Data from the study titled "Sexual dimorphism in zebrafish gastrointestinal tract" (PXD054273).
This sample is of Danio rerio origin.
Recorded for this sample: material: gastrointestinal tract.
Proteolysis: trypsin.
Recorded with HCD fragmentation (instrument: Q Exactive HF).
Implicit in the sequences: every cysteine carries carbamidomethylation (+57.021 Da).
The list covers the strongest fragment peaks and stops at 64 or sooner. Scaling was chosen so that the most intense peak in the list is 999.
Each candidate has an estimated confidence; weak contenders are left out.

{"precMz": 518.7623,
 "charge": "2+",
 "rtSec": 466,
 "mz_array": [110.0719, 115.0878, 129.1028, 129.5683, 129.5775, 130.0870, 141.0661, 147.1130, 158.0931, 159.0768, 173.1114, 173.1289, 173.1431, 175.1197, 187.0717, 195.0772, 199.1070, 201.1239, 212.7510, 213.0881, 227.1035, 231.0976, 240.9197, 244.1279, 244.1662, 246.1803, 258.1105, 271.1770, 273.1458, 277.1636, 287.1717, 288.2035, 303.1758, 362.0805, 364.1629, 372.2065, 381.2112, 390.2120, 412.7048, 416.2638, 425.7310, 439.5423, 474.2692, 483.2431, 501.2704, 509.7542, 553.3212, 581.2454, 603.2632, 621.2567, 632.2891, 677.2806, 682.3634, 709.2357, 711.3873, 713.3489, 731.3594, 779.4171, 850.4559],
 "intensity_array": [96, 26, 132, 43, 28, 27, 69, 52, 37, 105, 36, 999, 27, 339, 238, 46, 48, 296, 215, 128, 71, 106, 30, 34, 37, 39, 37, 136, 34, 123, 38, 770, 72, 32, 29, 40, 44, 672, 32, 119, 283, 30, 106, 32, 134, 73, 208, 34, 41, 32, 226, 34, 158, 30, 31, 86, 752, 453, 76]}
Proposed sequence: ADAPEHIQR [0.99]
Modifications: none; Error: +0.3 ppm; Bond coverage: 8 of 8; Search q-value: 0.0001; Taxon: Danio rerio; Observed mass: 1035.510 Da; Order taken from the database: none
Peak identities: 390.2120 y6^2 | 779.4171 y6 | 175.1197 y1 | 425.7310 y7^2 | 187.0717 b2 | 553.3212 y4 | 682.3634 y5 | 277.1636 y4^2 | 416.2638 y3 | 159.0768 a2 | 110.0719 imm. H | 850.4559 y7 | 509.7542 parent-H2O^2 | 303.1758 y2 | 381.2112 y6-H2O^2 | 158.0931 y1-NH3 | 258.1105 b3 | 483.2431 y8^2 | 621.2567 b6 | 364.1629 internal-PEH